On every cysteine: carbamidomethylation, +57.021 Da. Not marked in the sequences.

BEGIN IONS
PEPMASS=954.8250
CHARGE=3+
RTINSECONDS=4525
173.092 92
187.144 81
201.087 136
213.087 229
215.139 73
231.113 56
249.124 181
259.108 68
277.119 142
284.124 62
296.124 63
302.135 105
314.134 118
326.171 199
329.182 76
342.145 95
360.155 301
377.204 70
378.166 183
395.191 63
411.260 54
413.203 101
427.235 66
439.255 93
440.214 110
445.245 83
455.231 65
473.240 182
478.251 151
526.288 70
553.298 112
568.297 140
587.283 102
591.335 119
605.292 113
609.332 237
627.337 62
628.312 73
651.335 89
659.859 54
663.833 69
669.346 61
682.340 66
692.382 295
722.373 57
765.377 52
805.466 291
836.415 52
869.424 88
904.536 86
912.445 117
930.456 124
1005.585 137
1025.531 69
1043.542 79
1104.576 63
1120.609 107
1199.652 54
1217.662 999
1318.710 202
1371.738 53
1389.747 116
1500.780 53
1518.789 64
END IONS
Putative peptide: EFTINPDLIETAEATPDTVITLTTEK
Certainty: 99%
PTMs: none; Error: +3.4 ppm; Backbone bonds with an ion: 17 of 25; Protein: Flagellar protein FlbD (GQ588_11610, A0A857DKX9); Protein positions: 11-36; Species: Dehalobacter restrictus; Neutral mass: 2861.453 Da; Residues whose order the peaks leave open: E1-F2, I4-N5, P6-L8, E10-A12, T24-K26
Fragment matches: {"173.092": "int TA", "187.144": "int TI-CO", "201.087": "int AE", "213.087": "int PD", "215.139": "int TI", "231.113": "y4-NH3 2+", "249.124": "a2", "259.108": "b2-H2O", "277.119": "b2", "284.124": "int ETA-H2O", "296.124": "int TPD-H2O", "302.135": "int ETA", "314.134": "int TPD", "326.171": "int PDL", "329.182": "int TIN", "360.155": "b3-H2O", "377.204": "y3", "378.166": "b3", "413.203": "int PDTV", "439.255": "int PDLI", "440.214": "int INPD", "473.240": "b4-H2O", "478.251": "y4", "526.288": "int PDTVI", "568.297": "int PDLIE", "587.283": "b5-H2O", "591.335": "y5", "605.292": "b5", "609.332": "y11 2+", "627.337": "int PDTVIT", "659.859": "y12 2+", "669.346": "int PDLIET", "692.382": "y6", "805.466": "y7", "904.536": "y8", "912.445": "b8-H2O", "930.456": "b8", "1005.585": "y9", "1025.531": "b9-H2O", "1043.542": "b9", "1120.609": "y10", "1199.652": "y11-H2O", "1217.662": "y11", "1318.710": "y12", "1371.738": "y13-H2O", "1389.747": "y13", "1500.780": "y14-H2O", "1518.789": "y14"}

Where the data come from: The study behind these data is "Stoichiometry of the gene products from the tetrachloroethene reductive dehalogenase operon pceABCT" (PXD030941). The sample was sourced from Dehalobacter restrictus. The proteins had been digested by trypsin. The mass spectrometer used was Orbitrap Exploris 480, with HCD as the fragmentation method.